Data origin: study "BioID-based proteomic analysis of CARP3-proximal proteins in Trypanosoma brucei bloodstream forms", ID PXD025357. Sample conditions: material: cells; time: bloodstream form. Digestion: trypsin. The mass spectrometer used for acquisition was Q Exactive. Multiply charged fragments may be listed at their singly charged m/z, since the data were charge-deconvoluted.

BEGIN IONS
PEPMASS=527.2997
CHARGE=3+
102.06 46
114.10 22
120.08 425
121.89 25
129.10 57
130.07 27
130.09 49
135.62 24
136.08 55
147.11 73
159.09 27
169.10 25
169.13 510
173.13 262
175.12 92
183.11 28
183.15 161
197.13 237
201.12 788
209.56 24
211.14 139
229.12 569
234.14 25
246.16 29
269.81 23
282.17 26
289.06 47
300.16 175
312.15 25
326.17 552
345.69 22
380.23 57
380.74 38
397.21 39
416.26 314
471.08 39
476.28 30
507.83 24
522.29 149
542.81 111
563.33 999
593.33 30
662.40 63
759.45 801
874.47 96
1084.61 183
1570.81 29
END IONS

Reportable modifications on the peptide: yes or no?
No, there is none to report.

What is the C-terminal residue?
R, arginine.

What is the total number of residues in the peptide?
The peptide is 15 residues long.

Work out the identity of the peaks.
{"y1+ +R": 175.12, "y2+ +A": 246.16, "y4+ +GL": 416.26, "y5+ +F": 563.33, "y5++": 282.17, "y6+ +V": 662.40, "y7+ +P": 759.45, "y7++": 380.23, "y8+ +D": 874.47, "y10+ +PL": 1084.61, "y10++": 542.81, "b2+ +DL": 229.12, "b3+ +A": 300.16, "b4+ +P": 397.21, "b6+ +VP": 593.33, "a2+": 201.12, "internal-AP": 169.10, "internal-PV-CO": 169.13, "internal-PL-CO": 183.15, "internal-PV": 197.13, "internal-PL": 211.14, "internal-PLD": 326.17, "internal-PVPLD": 522.29, "immonium F": 120.08}

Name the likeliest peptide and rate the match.
DLAPVPLDPVFGLAR
ID confidence: 99%
Other possibilities: n/a

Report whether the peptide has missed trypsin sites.
The peptide contains none.

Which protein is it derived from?
Aspartate aminotransferase (Tb10.70.3710, Q38BN3), residues 7 to 21.